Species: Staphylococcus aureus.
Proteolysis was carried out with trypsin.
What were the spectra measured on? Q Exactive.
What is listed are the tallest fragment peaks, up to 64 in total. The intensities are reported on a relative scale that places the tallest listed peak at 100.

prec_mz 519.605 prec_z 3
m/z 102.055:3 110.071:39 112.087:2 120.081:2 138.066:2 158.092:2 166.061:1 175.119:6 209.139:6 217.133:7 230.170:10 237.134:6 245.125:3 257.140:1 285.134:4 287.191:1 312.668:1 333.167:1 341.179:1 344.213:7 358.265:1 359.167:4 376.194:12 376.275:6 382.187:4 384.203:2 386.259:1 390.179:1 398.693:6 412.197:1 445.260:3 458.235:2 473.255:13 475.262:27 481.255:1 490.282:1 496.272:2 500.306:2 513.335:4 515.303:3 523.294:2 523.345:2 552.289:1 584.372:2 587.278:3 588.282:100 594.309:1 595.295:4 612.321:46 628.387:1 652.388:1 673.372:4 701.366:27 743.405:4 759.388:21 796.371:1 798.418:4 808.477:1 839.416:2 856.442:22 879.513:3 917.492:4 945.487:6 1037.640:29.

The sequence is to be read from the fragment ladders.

The precursor is at m/z 519.605, its charge is 3+, and its neutral mass is 1555.793 Da.

With water plus a proton (19.018) as the starting point, the y ladder from the C-terminus reads:
y1 175.119: +156.101 = R
y3 376.194: +201.075 = a gap that fits N + S (order open)
y4 475.262: +99.068 = V
y5 612.321: +137.059 = H
y6 759.388: +147.067 = F
y7 856.442: +97.054 = P
From the last y ion to the whole peptide (MH+): 700.36 = a gap (residues unknown)

For the b series, read from the N-terminus and start from a proton (1.007):
b1 344.213: +343.206 = N with the terminal +229.16
b2 473.255: +129.042 = E
b3 588.282: +115.027 = D
b4 701.366: +113.084 = L/I
b5 798.418: +97.052 = P
b6 945.487: +147.069 = F

Putting the steps together: [+229.1629]-NEDLPFHV[gap 201.075]R. This is not a full sequence. L = Leu or Ile.

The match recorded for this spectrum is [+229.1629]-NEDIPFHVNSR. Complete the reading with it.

- NS: calculated 201.075, observed 201.075
Calculated mass 1555.795 Da; observed 1555.793 Da.

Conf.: 99%
Explained peaks:
175.119	y1 +R
376.194	y3 +NS
475.262	y4 +V
612.321	y5 +H
759.388	y6 +F
856.442	y7 +P
344.213	b1 +[+229.1629]-N
473.255	b2 +E
588.282	b3 +D
701.366	b4 +I
798.418	b5 +P
945.487	b6 +F
158.092	y1-NH3
245.125	y2-NH3
359.167	y3-NH3
458.235	y4-NH3
594.309	y5-H2O
595.295	y5-NH3
839.416	y7-NH3
445.260	a2
673.372	a4
917.492	a6
209.139	HV-CO internal
237.134	HV internal
257.140	FH-CO internal
285.134	FH internal
382.187	PFH internal
384.203	FHV internal
481.255	PFHV internal
102.055	immonium E
110.071	immonium H
112.087	immonium R-NH3
120.081	immonium F
230.170	tag ion